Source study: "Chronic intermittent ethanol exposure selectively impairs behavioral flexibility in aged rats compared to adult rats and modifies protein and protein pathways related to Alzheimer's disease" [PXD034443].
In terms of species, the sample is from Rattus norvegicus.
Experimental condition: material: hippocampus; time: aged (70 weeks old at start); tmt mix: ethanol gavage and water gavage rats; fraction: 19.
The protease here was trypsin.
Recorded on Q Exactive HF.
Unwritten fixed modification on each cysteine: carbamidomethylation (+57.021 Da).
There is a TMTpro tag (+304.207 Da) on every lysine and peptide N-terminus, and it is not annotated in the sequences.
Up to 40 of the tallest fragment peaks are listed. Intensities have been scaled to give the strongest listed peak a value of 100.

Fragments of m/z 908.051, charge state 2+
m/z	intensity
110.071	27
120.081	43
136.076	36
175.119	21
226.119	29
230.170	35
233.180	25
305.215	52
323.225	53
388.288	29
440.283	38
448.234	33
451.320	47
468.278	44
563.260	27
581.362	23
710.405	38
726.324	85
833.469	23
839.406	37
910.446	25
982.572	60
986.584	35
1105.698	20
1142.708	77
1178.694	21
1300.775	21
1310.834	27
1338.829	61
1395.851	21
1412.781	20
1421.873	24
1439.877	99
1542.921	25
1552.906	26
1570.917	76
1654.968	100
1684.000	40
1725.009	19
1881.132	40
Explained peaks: {"136.076": "imm. Y", "305.215": "tag ion", "440.283": "a1+", "468.278": "b1+", "581.362": "b2+", "710.405": "b3+", "1105.698": "y7+", "1142.708": "b4+", "1310.834": "a6+", "1338.829": "b6+", "1421.873": "b7-H2O+", "1439.877": "b7+", "1542.921": "a8+", "1552.906": "b8-H2O+", "1570.917": "b8+", "1684.000": "b9+"}
Best hit: YLEKPVTMLL
Confidence: 99%
Mods: only the fixed ones
Theoretical neutral mass: 1814.0873 Da
Intensity explained: 45%
Cleavages seen: 8 of 9
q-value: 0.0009